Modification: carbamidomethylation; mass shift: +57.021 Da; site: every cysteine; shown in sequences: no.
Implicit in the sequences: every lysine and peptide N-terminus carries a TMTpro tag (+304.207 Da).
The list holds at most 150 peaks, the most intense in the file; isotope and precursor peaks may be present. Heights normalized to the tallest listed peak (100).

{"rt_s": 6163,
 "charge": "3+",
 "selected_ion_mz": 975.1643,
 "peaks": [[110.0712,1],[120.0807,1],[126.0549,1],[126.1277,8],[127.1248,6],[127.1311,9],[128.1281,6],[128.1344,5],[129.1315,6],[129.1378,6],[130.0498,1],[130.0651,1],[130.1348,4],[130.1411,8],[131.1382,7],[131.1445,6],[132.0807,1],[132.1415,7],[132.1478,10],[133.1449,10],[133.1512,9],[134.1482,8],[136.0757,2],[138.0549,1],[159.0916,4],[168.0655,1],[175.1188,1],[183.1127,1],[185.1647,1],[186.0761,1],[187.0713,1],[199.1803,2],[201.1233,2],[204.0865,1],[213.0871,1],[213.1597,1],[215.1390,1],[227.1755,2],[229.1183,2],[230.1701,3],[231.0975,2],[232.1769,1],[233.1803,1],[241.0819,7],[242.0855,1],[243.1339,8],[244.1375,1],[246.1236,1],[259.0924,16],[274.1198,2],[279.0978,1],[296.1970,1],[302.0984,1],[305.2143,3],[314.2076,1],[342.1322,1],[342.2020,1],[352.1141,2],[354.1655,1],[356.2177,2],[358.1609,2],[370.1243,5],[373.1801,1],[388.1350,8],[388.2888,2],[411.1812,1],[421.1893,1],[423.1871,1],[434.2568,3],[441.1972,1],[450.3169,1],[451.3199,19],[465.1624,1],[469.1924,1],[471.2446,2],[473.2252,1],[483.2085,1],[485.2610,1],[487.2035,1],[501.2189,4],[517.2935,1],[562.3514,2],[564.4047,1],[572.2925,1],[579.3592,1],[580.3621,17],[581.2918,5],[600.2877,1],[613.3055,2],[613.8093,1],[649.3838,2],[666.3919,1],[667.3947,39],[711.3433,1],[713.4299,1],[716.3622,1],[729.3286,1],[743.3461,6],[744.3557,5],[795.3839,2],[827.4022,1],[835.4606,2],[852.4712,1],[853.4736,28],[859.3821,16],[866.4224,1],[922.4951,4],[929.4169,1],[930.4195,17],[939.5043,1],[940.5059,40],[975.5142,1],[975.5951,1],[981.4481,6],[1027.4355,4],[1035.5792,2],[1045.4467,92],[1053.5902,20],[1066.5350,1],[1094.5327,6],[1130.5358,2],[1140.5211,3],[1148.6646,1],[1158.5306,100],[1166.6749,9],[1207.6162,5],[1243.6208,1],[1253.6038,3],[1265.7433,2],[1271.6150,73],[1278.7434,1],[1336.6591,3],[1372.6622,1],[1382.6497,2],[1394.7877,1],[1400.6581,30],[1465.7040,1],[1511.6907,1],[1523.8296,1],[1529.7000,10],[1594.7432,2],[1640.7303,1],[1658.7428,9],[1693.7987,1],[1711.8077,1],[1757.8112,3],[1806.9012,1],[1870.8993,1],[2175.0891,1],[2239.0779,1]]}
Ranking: {"EM(+15.99)YDADLLEEEVIISWSEK": "firm, 99%"}
Modified residues: oxidation on M2; Monoisotopic mass: 2922.4706 Da; Matched intensity: 94%; Backbone bonds with an ion: 18 of 18; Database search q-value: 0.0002; Order taken from the database: none
Matched peaks: b7 1158.53; b6 1045.45; b8 1271.62; y5 940.51; y3 667.39; b9 1400.66; y4 853.47; y6 1053.59; y1 451.32; b5 930.42; y2 580.36; internal-EE 259.09; b4 859.38; reporter 132.15; b10 1529.70; reporter 133.14; reporter 133.15; reporter 127.13; y7 1166.67; b11 1658.74; reporter 126.13; reporter 134.15; reporter 130.14; internal-LE 243.13; internal-EEE 388.14; internal-EE-H2O 241.08; reporter 131.14; reporter 132.14; reporter 129.13; reporter 127.12; reporter 128.13; reporter 131.14; b7-CH4SO 1094.53; reporter 129.14; b6-CH4SO 981.45; reporter 128.13; b2 581.29; b3 744.36; internal-EEE-H2O 370.12; b8-CH4SO 1207.62; internal-LEEE 501.22; imm W 159.09; reporter 130.13; y5-H2O 922.50; b6-H2O 1027.44; b8-H2O 1253.60; b7-H2O 1140.52; b1 434.26; tag ion 305.21; b9-CH4SO 1336.66; b12 1757.81; y3-H2O 649.38; a7 1130.54; internal-EEV 358.16; internal-LL-CO 199.18; internal-LLE 356.22; y4-H2O 835.46; y8 1265.74; y2-H2O 562.35; y6-H2O 1035.58; internal-IS 201.12; b9-H2O 1382.65; internal-LL 227.18; imm Y 136.08; b11-CH4SO 1594.74; internal-DL 229.12; b4-CH4SO 795.38; internal-SW 274.12; internal-DLLE 471.24; internal-EE-CO 231.10; internal-DAD 302.10; a8 1243.62; b10-CH4SO 1465.70; internal-LE-CO 215.14; internal-YDAD 465.16; b10-H2O 1511.69; internal-DLL 342.20; internal-LLEE 485.26; internal-YD 279.10; internal-SW-CO 246.12; internal-EEEV 487.20; b5-CH4SO 866.42; internal-VI-CO 185.16; internal-VI 213.16; internal-IIS 314.21; internal-IIS-H2O 296.20; y9 1394.79; internal-IS-H2O 183.11; y7-H2O 1148.66; b11-H2O 1640.73; internal-DA 187.07; internal-EE-H2O iso1 242.09; internal-LE iso1 244.14; a9 1372.66; b16-H2O 2239.08; b13 1870.90; y10 1523.83; a3 716.36; b13-CH4SO 1806.90; b2-CH4SO 517.29

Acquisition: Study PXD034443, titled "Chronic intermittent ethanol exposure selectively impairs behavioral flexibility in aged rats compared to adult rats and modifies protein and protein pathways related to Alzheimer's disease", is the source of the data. The origin of the sample is Rattus norvegicus. Experimental condition: material: hippocampus; time: young adult (8 weeks old at start); tmt mix: ethanol gavage and water gavage rats; fraction: 12. Peptides were generated by digestion with trypsin. The spectra were recorded on Q Exactive HF.